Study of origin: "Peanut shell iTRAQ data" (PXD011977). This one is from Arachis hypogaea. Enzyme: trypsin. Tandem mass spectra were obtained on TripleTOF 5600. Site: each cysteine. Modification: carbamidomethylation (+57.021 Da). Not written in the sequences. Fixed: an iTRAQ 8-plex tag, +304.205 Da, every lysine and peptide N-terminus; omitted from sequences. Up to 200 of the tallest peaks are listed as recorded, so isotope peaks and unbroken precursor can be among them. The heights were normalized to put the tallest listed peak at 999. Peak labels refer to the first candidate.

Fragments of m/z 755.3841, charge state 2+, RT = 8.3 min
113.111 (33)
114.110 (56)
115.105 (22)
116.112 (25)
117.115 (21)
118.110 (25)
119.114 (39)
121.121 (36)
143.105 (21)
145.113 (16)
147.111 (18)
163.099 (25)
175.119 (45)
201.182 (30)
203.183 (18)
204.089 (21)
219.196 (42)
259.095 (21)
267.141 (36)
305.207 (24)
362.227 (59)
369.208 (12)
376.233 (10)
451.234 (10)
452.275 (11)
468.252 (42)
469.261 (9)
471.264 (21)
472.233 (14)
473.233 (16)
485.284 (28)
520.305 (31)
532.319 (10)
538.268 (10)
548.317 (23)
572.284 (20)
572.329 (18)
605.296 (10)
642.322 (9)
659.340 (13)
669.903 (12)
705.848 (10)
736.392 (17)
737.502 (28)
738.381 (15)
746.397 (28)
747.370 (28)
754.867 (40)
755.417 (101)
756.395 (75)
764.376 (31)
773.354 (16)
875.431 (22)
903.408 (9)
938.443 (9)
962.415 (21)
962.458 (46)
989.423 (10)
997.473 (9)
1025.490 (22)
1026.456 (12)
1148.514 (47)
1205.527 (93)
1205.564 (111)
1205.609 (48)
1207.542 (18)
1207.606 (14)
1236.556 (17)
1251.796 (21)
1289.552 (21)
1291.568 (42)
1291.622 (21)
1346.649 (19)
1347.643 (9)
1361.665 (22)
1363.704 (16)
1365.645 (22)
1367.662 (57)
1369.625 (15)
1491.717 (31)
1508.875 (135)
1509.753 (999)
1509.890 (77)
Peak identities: 175.119 y1 +R, 485.284 y4 +PNV, 659.340 y6 +SS, 875.431 y8 +ES, 962.458 y9 +S, 1148.514 y10 +W, 362.227 b1 +G, 548.317 b2 +W, 764.376 b4 +SE, 938.443 b6 +SS, 1025.490 b7 +S, 1236.556 b9 +PN, 468.252 y4-NH3, 642.322 y6-NH3, 736.392 a4, 1509.753 prec, 113.111 tag reporter, 114.110 tag reporter, 115.105 tag reporter, 116.112 tag reporter, 117.115 tag reporter, 118.110 tag reporter, 119.114 tag reporter, 121.121 tag reporter
What it could be: {"GWSESSSPNVR": "90%"}
Modified residues: only the fixed ones
Molecular formula: C57[13C]7H100N19[15N]O22
Mass error: +0.7 ppm
Backbone bonds with an ion: 9 of 10
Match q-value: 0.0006
Precursor neutral mass: 1508.754 Da